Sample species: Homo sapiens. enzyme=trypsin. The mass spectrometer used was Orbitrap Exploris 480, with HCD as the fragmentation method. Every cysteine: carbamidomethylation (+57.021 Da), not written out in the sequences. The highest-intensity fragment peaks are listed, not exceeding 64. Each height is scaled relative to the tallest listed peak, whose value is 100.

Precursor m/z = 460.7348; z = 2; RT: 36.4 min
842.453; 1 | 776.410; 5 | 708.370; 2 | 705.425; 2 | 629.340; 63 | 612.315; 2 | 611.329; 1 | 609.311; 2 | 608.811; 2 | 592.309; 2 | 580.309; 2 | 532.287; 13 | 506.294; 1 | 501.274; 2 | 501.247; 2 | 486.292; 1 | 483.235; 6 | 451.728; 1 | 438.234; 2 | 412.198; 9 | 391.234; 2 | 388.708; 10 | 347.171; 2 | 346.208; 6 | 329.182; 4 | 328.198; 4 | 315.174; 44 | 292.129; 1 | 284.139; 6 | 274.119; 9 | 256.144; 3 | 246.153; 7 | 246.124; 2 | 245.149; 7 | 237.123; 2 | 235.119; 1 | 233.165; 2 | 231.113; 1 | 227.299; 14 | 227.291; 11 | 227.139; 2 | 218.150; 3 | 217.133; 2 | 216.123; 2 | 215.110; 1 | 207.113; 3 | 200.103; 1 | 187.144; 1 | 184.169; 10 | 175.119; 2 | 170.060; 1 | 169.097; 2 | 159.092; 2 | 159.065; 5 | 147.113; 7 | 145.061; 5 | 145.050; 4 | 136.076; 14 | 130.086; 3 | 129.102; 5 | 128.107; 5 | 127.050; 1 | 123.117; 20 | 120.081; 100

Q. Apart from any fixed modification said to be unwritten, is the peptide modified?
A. No.

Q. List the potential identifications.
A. GSFPWQAK (99%)

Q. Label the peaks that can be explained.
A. 120.081 is immonium F, 629.340 is y5+, 315.174 is y5++, 532.287 is y4+, 388.708 is y6++, 412.198 is internal-PWQ, 274.119 is b3-H2O+, 147.113 is y1+, 346.208 is y3+, 284.139 is internal-PW, 483.235 is internal-PWQA, 776.410 is y6+, 145.061 is b2+, 129.102 is y1-H2O+, 328.198 is y3-H2O+, 329.182 is y3-NH3+, 218.150 is y2+, 256.144 is internal-PW-CO, 130.086 is y1-NH3+, 612.315 is y5-NH3+, 159.092 is immonium W, 200.103 is internal-QA, 127.050 is b2-H2O+, 451.728 is p-H2O++, 292.129 is b3+

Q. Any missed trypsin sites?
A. Missed sites: 0.

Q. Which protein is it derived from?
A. Haptoglobin (HP, P00738), residues 171 to 178; it is shared, with other genes numbering 1.